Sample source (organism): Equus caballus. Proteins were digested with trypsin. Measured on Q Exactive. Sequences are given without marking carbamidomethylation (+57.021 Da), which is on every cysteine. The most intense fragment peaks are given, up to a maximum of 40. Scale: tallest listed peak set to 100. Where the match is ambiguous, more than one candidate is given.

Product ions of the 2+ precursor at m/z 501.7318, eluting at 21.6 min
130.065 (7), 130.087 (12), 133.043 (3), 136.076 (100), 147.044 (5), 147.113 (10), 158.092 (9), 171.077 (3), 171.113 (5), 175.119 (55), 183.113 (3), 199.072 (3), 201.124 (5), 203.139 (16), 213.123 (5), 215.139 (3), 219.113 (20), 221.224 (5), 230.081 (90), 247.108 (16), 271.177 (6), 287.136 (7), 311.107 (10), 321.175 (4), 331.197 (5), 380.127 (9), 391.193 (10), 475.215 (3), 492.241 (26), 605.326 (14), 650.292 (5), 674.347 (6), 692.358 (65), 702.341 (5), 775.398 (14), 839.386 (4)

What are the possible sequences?
YM[+15.9949]SITSER
Probability: 0.99

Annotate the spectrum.
Imm-Y (136.08), y(6) (692.36), y(1) (175.12), y(4) (492.24), b(2)-CH4SO (247.11), y(7)-CH4SO (775.40), y(5) (605.33), b(2) (311.11), y(3) (391.19), y(1)-NH3 (158.09), b(3)-H2O (380.13), y(2)-NH3 (287.14), y(6)-H2O (674.35), internal-SI (201.12), y(7) (839.39), internal-SI-H2O (183.11), internal-IT (215.14), y(4)-NH3 (475.22)

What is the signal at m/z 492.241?
The annotation at m/z 492.241 is y(4), which stands for the last 4 residues (TSER), charge 1+.

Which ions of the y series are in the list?
y1, y3, y4, y5, y6 and y7.

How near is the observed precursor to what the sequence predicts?
From the calculated m/z, 501.7317, an error of +0.2 ppm follows.